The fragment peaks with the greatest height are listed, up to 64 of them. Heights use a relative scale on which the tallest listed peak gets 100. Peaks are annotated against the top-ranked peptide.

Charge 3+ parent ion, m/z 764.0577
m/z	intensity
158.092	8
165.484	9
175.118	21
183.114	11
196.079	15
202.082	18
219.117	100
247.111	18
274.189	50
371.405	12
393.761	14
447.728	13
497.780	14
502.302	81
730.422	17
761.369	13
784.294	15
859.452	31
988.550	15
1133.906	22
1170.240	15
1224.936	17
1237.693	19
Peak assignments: 158.092 is y1-NH3, 175.118 is y1, 183.114 is b2-CH4SO, 202.082 is int NS, 219.117 is a2, 247.111 is b2, 274.189 is y2, 502.302 is y4, 730.422 is y6, 859.452 is y7
Assignment: M[Oxidation]VNSNLASVEELKEIDVEVR (confidence 90%)
Elemental formula: C96H164N26O36S; Calculated mass: 2289.1522 Da; Share of listed intensity explained: 65%; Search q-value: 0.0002; From protein: Pyruvate dehydrogenase E1 component subunit alpha, somatic form, mitochondrial (Pdha1, P35486); Residues: 324-343; Protein's organism: Mus musculus; Residues whose order the peaks leave open: M1-V2, N3-K13, I15-D16, V17-E18

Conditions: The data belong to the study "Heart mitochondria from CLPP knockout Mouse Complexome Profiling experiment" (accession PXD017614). In terms of species, the sample is from Mus musculus. The sample: material: heart mitochondria; extract: digitonin, BN-PAGE gel slices. Digestion: trypsin. The data come from Q Exactive. These are deconvoluted peaks, so an ion of higher charge, the precursor included, can appear at its 1+ m/z.